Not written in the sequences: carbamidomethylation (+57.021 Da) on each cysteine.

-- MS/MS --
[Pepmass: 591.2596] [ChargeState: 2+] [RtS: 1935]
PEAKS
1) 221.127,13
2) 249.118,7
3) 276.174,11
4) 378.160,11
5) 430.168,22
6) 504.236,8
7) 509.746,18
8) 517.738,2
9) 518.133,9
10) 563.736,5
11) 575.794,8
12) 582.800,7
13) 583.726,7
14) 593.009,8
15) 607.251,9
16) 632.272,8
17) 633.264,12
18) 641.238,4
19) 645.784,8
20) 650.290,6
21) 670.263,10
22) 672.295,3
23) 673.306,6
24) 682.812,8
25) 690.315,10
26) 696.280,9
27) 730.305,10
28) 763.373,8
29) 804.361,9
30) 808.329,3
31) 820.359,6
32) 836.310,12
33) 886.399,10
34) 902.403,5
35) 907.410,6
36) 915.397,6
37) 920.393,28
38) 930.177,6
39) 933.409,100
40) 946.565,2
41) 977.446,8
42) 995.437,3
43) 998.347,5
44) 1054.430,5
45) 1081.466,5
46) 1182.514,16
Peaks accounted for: y4 at 504.236, y6 at 804.361, y7 at 933.409, b2 at 249.118, b3 at 378.160, b7 at 920.393, b8 at 977.446, y7-H2O at 915.397, b7-H2O at 902.403, a2 at 221.127, internal-EYH at 430.168
Putative IDs:
  TFEYHIEGW | near certain
PTMs: none; Elemental formula: C57H72N12O16; Error: -12.1 ppm; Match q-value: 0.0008; From protein: DUF833-domain-containing protein (PDIGIT_LOCUS13624, A0A9W4UPB5); Protein positions: 312-320; Taxon: Periconia digitata

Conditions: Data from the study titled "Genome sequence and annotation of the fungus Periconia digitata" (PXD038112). The sample is from Periconia digitata. The sample: strain: Y3 (CNCM I-4278); material: mycelium. Proteolytic enzyme: trypsin. Analysis was carried out on timsTOF Pro.